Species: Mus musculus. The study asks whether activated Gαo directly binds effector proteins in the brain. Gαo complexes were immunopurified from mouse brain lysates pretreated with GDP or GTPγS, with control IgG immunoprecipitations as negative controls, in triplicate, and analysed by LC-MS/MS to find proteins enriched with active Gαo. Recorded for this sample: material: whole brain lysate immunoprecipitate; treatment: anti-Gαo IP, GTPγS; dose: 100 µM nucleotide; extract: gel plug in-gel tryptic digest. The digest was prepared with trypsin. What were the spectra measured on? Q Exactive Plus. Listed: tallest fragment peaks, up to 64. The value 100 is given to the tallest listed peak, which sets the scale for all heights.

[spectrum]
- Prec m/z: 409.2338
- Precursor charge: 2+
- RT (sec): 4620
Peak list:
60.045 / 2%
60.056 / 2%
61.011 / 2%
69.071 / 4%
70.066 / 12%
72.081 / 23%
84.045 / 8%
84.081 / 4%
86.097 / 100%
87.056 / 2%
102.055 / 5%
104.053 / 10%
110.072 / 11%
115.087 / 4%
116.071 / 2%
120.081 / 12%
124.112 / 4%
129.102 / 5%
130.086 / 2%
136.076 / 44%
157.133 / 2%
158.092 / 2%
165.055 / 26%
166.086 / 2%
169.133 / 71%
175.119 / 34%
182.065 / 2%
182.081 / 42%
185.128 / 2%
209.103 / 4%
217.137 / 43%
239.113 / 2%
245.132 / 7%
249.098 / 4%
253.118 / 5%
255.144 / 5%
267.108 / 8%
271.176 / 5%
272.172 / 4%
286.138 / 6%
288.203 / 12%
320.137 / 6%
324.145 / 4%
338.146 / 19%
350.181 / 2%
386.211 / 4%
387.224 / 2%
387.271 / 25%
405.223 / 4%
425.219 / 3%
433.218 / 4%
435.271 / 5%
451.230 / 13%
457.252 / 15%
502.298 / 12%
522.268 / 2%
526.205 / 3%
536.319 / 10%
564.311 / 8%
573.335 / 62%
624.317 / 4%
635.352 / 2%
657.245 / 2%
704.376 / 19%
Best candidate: LMADVLR
Estimated confidence: near certain, 99%
Chemical formula: C35H64N10O10S
Monoisotopic mass: 816.4528 Da
Error: +0.4 ppm
Explained intensity: 47%
Measured neutral mass: 816.453 Da
Order not fixed by the main ion series: none
Fragment ions: [(72.081, "Imm-V"), (86.097, "Imm-L/I"), (104.053, "Imm-M"), (158.092, "y1-17"), (175.119, "y1"), (217.137, "a2"), (245.132, "b2"), (271.176, "y2-17"), (286.138, "internal ADV"), (288.203, "y2"), (387.271, "y3"), (502.298, "y4"), (573.335, "y5"), (704.376, "y6")]